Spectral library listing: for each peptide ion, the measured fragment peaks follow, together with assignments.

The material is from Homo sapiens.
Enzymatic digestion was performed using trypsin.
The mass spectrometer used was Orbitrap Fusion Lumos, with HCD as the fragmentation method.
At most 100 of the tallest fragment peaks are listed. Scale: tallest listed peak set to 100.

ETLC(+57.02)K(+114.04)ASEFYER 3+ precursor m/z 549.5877
136.076 (15) Y immonium;
140.070 (12);
141.102 (10);
143.117 (21);
157.133 (8);
169.097 (10);
175.119 (29) y1;
178.207 (83);
178.226 (100);
185.092 (14);
187.143 (13);
203.102 (18) a2;
213.087 (11) b2-H2O;
217.082 (13);
235.119 (33);
259.888 (10);
271.139 (13);
282.180 (12);
288.146 (17);
293.110 (13);
304.163 (18) y2;
327.210 (18);
369.224 (54);
395.194 (21);
429.995 (11);
465.290 (12);
467.227 (56) y3;
473.786 (13);
482.796 (12);
497.320 (25);
503.311 (36);
542.993 (69);
583.333 (13);
613.874 (26);
614.294 (86) y4;
653.298 (16);
653.411 (89);
670.916 (15);
706.440 (18);
725.331 (12) y5-H2O;
728.333 (15) b5-H2O;
743.341 (55) y5;
754.463 (42);
754.963 (44);
766.488 (21);
830.369 (86) y6;
837.535 (27);
901.413 (55) y7;
902.403 (22);
1011.563 (12)
P(correct): 99%

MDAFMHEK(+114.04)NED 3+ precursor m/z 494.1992
129.102 (32);
133.060 (9);
134.044 (62) y1;
136.075 (13);
141.065 (11);
141.102 (9);
159.076 (50);
171.112 (11);
174.057 (31);
178.216 (100);
187.071 (29);
191.118 (34);
199.072 (16);
201.069 (45);
217.135 (19);
219.080 (50) a2;
219.112 (23);
227.066 (13);
237.123 (91);
244.093 (28);
245.077 (92) y2-H2O;
247.074 (76) b2;
263.088 (11) y2;
265.118 (28);
271.139 (13);
275.207 (13);
289.118 (16);
318.112 (20) b3;
329.140 (13);
334.139 (41) DAF internal;
356.818 (13);
363.201 (17);
398.149 (20) MHE internal;
414.513 (12);
443.188 (15) y6++;
458.204 (14);
465.177 (13) b4;
487.214 (20) AFMH internal;
492.241 (20);
513.797 (16);
516.776 (22);
543.237 (14);
545.221 (15) FMHE internal;
551.743 (17);
560.291 (31);
561.237 (12);
562.252 (13);
563.273 (18);
589.760 (12);
594.753 (15);
600.245 (13);
602.239 (37) y4-NH3;
609.254 (25) y9-NH3++;
616.257 (15);
617.252 (17);
618.256 (27);
629.240 (17);
638.262 (22);
646.397 (17);
647.263 (14);
677.321 (47);
704.346 (13);
731.287 (28) y5-NH3;
735.423 (13);
748.305 (22) y5;
790.406 (50);
811.339 (15);
859.370 (14);
867.366 (20) y6-H2O;
885.374 (31) y6;
973.421 (35);
974.403 (17);
1030.446 (14);
1070.449 (23);
1088.438 (15)
P(correct): 99%

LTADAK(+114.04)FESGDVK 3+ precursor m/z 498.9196
129.101 (45) y1-H2O;
130.086 (12) y1-NH3;
135.452 (13);
136.075 (36);
142.122 (18);
145.097 (17);
147.112 (35) y1;
155.900 (14);
157.133 (12);
158.333 (11);
158.575 (11);
178.212 (100);
178.231 (28);
179.491 (14);
187.071 (18) AD internal;
187.144 (45) a2;
197.129 (24) b2-H2O;
197.654 (13);
199.181 (21);
215.139 (42) b2;
246.181 (74) y2;
260.087 (18) SGD internal;
312.790 (16);
370.200 (30);
413.224 (17);
418.231 (21) y4;
459.273 (22);
505.262 (40) y5;
599.376 (23);
617.300 (17);
622.332 (23);
634.309 (58) y6;
781.371 (92) y7;
798.393 (19);
1023.509 (31) y8
P(correct): 99%

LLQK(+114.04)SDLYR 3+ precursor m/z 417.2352
119.972 (7);
120.081 (13);
125.280 (8);
129.102 (15);
136.075 (9) Y immonium;
150.592 (8);
162.693 (8);
169.133 (9);
175.118 (25) y1;
178.218 (100);
193.973 (10);
199.180 (27) a2;
209.601 (10);
227.175 (12) b2;
257.940 (10);
275.951 (10);
276.165 (15);
280.152 (12);
280.654 (12);
328.963 (12);
330.861 (10);
338.182 (22) y2;
346.973 (22);
445.228 (11);
451.268 (18) y3;
462.248 (23);
468.416 (11);
503.262 (13) y7-H2O++;
527.594 (12);
559.300 (70);
566.291 (17) y4;
653.327 (25) y5
P(correct): 99%